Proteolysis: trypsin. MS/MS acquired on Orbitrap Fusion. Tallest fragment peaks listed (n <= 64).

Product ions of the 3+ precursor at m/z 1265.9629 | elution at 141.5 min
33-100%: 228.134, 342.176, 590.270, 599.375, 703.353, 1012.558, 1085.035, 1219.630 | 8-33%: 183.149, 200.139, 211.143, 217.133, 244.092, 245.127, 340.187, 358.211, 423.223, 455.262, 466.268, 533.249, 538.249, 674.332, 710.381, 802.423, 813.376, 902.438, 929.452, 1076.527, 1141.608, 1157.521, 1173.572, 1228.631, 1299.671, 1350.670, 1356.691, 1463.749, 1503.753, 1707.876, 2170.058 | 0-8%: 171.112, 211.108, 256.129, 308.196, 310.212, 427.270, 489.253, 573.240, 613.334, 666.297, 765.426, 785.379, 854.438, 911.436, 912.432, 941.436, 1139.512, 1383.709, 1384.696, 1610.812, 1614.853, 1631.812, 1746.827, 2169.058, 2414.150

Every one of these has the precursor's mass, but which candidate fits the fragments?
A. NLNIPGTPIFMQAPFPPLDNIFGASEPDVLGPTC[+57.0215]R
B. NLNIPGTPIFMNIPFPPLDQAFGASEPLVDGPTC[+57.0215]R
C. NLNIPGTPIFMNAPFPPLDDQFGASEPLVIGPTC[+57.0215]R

NLNIPGTPIFMNAPFPPLDDQFGASEPLVIGPTC[+57.0215]R, choice C.

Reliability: 0.99
Peak identities: internal IG 171.112 | internal IP-28 183.149 | a(2) 200.139 | b(2)-17 211.108 | internal IP 211.143 | internal PF-28 217.133 | b(2) 228.134 | internal DQ 244.092 | internal PF 245.127 | internal PGT 256.129 | internal PPL 308.196 | internal PLV 310.212 | internal EPL 340.187 | b(3) 342.176 | internal PIF 358.211 | internal PPLD 423.223 | b(4) 455.262 | internal PGTPI 466.268 | internal PIFM 489.253 | y(4) 533.249 | internal PPLDD 538.249 | y(5)-17 573.240 | y(5) 590.270 | internal PGTPIF 613.334 | internal PIFMNA 674.332 | y(6) 703.353 | b(7) 710.381 | y(7) 802.423 | y(9) 1012.558 | y(20)-17(2+) 1076.527 | y(20)(2+) 1085.035 | y(10) 1141.608 | y(11) 1228.631 | y(12) 1299.671 | y(13) 1356.691 | b(13) 1383.709 | y(14) 1503.753 | b(15)-17 1610.812 | y(15) 1631.812 | y(20) 2169.058 | y(20) isotope 2170.058